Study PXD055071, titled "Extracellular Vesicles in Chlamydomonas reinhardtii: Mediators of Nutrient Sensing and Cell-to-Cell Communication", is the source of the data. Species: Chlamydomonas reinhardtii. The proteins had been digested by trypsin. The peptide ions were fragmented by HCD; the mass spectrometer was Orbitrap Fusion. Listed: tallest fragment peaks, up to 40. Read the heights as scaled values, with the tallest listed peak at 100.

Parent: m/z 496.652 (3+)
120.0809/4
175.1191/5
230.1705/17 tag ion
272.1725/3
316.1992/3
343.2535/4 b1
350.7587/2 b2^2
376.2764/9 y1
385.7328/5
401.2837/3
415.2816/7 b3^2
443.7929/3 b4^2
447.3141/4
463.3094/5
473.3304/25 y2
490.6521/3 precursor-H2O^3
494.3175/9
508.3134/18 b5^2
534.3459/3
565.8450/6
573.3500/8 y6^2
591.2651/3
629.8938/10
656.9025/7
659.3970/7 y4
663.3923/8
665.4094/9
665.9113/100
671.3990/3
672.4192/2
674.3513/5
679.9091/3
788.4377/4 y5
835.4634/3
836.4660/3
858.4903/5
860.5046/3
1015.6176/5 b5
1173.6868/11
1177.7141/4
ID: [TMT6plex]-LK[TMT6plex]EGEPK[TMT6plex] (0.99)
Modifications: a TMT 6/10/11-plex tag on the N-terminus, a TMT 6/10/11-plex tag on K2 and a TMT 6/10/11-plex tag on K7 | Molecular formula: C59[13C]12H121N12[15N]3O18 | Calculated monoisotopic mass: 1486.9328 Da | Explained intensity: 33% | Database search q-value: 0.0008 | Protein: ribose-phosphate diphosphokinase (CHLRE_09g394550v5, A0A2K3DD97) | Location: 244-250 | Organism: Chlamydomonas reinhardtii | Observed mass: 1486.934 Da